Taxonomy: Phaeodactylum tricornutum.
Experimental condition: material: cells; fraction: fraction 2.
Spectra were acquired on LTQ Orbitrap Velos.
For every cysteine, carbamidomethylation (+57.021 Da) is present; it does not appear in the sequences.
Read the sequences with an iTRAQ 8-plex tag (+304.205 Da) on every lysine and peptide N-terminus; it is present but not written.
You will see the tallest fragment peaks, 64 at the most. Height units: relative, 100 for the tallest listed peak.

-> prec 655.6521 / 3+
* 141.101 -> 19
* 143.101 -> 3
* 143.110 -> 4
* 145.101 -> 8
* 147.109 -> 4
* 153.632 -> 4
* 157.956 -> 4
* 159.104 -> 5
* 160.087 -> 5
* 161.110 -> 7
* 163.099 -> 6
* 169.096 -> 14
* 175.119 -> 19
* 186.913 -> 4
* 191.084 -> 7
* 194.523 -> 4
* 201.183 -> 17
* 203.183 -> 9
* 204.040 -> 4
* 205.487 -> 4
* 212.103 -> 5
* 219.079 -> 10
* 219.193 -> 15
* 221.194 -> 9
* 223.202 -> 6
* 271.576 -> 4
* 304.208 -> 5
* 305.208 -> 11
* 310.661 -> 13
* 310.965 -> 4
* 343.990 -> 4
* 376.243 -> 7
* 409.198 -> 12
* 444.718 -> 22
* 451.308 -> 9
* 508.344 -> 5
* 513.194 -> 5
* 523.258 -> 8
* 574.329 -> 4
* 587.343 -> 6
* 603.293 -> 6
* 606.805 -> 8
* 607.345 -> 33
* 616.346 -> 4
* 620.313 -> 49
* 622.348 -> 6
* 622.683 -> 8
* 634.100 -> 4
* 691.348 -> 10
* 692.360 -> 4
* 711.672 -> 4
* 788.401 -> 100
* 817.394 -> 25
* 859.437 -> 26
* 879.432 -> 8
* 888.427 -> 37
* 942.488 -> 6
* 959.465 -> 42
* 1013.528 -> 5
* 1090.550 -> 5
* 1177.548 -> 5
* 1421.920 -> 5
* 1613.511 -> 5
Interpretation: PGQDDAAM[Oxidation]APAPSGFGR (confident)
PTMs: oxidation on M8; Share of listed intensity explained: 57%; Bond coverage: 10 of 16; Precursor neutral mass: 1963.934 Da; Stretches of unproven order: P1-Q3, S13-G16
Peaks accounted for:
175.12  y1
523.26  y5
620.31  y6
310.66  y6++
691.35  y7
788.40  y8
859.44  y9
587.34  b3
817.39  b5
888.43  b6
959.47  b7
1177.55  b9
603.29  y6-NH3
141.10  internal AP-CO
169.10  internal AP
191.08  internal AM[Oxidation]-CO
219.08  internal AM[Oxidation]
305.21  whole tag
692.36  y7 isotope